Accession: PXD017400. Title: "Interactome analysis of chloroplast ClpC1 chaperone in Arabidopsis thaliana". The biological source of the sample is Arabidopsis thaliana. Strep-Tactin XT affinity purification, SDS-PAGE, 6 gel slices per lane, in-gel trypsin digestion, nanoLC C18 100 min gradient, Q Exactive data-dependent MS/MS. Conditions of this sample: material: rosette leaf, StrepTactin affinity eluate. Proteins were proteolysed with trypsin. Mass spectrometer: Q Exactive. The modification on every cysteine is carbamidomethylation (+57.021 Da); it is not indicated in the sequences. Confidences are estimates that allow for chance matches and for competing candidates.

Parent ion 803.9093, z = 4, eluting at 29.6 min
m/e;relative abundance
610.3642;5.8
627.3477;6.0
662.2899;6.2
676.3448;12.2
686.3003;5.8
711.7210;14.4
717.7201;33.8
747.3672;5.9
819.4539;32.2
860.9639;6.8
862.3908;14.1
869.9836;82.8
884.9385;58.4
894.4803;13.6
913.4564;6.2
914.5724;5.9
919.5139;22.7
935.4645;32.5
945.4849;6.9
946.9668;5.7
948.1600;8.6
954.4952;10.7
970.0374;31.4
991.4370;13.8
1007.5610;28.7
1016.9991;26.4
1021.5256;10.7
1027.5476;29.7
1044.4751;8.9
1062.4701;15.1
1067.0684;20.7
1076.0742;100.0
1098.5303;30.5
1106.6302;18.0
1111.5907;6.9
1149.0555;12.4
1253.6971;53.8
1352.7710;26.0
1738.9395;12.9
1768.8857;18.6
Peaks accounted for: y7 = 894.4803, y8 = 1007.5610, y9 = 1106.6302, y10 = 1253.6971, y10^2 = 627.3477, y11 = 1352.7710, y14^2 = 819.4539, y15 = 1738.9395, y15^2 = 869.9836, y16^2 = 919.5139, y17^2 = 970.0374, y18^2 = 1027.5476, y19^2 = 1076.0742, y19^3 = 717.7201, y20^2 = 1111.5907, b7 = 747.3672, b8 = 862.3908, b9 = 991.4370, b10 = 1062.4701, y15-H2O^2 = 860.9639, y19-H2O^2 = 1067.0684, b10-H2O = 1044.4751
Putative IDs:
1. ITFEGQADEAPDTVTGDIVFVLQQKEHPK: very high, 99%
Mods: none
Elemental formula: C143H222N36O48
Monoisotopic mass: 3211.6037 Da
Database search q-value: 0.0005
Observed mass: 3211.608 Da